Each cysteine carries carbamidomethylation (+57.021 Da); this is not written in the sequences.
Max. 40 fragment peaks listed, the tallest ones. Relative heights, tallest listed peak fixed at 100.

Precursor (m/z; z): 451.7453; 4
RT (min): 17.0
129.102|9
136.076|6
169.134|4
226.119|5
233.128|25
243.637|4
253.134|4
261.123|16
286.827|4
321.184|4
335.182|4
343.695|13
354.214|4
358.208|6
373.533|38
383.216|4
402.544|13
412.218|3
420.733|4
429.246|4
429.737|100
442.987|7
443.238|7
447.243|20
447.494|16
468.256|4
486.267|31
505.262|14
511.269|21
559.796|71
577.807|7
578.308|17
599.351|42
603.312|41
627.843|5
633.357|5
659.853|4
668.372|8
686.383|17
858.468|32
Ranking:
1. KTQAGLSPYPQKPSSSK (99%)
Modified residues: none
Formula: C79H130N22O26
Monoisotopic mass: 1802.9527 Da
Mass error: -0.3 ppm
Observed mass: 1802.952 Da
Fragment annotation: 129.102 (y1-H2O) | 136.076 (Imm-Y) | 226.119 (PQ internal) | 233.128 (PY-CO internal) | 243.637 (b5++) | 253.134 (y5++) | 261.123 (PY internal) | 286.827 (y8+++) | 335.182 (b7-NH3++) | 343.695 (b7++) | 354.214 (PQK internal) | 358.208 (b3) | 373.533 (y10+++) | 383.216 (b8-H2O++) | 402.544 (y11+++) | 412.218 (b4-NH3) | 420.733 (y8-H2O++) | 429.246 (b4) | 429.737 (y8++) | 447.243 (p-H2O++++) | 447.494 (p-NH3++++) | 468.256 (b5-H2O) | 486.267 (b5) | 505.262 (y5) | 511.269 (y9++) | 559.796 (y10++) | 599.351 (b6) | 603.312 (y11++) | 633.357 (y6) | 659.853 (y12++) | 668.372 (b7-H2O) | 686.383 (b7) | 858.468 (y8)

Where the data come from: Conditions of this sample: run type: standard. Spectra were acquired by HCD fragmentation. Material: synthetic peptides.